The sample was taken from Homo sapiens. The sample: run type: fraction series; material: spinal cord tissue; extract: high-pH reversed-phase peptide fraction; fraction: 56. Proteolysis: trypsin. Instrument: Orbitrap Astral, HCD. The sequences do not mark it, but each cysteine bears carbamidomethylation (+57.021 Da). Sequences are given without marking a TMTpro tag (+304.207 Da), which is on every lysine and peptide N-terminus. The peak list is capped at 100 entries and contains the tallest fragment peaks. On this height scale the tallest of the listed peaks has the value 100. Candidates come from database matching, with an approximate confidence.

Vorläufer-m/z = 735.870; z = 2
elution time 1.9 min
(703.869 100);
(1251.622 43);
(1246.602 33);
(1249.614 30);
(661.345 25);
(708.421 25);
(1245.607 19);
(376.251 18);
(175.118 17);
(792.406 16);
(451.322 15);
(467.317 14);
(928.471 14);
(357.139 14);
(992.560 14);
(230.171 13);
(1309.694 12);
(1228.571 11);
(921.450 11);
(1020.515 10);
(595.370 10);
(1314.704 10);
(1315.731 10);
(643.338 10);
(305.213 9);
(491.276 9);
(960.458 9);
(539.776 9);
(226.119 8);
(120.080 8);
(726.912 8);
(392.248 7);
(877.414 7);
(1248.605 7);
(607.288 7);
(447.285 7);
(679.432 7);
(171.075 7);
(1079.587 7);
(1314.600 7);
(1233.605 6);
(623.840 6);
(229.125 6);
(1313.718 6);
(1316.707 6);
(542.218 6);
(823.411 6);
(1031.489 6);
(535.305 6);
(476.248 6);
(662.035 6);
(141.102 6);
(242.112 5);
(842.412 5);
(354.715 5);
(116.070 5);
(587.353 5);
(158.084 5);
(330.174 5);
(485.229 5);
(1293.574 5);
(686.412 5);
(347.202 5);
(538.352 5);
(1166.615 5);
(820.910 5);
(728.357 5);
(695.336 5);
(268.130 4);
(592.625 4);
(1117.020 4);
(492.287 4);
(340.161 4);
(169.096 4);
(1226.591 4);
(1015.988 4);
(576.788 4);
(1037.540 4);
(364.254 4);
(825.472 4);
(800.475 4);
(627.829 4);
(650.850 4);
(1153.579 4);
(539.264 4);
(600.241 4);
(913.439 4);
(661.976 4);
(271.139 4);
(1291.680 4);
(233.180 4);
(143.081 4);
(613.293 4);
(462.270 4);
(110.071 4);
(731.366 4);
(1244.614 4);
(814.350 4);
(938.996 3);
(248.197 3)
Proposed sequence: AAM[+15.9949]GVNMETAR
Estimated probability: 90%
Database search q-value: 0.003; Specificity: one end was not made by the enzyme; Residues the ladder does not order: G4-N6, T9-A10
Peak assignments:
| m/z | ion |
|---|---|
| 175.118 | y1 +R |
| 347.202 | y3 +TA |
| 476.248 | y4 +E |
| 607.288 | y5 +M |
| 877.414 | y8 +GVN |
| 376.251 | b1 +A |
| 447.285 | b2 +A |
| 229.125 | y2-NH3 |
| 330.174 | y3-NH3 |
| 960.458 | y9-CH4SO |
| 1031.489 | y10-CH4SO |
| 686.412 | b5-CH4SO |
| 703.869 | prec-CH4SO++ |
| 305.213 | cleaved tag |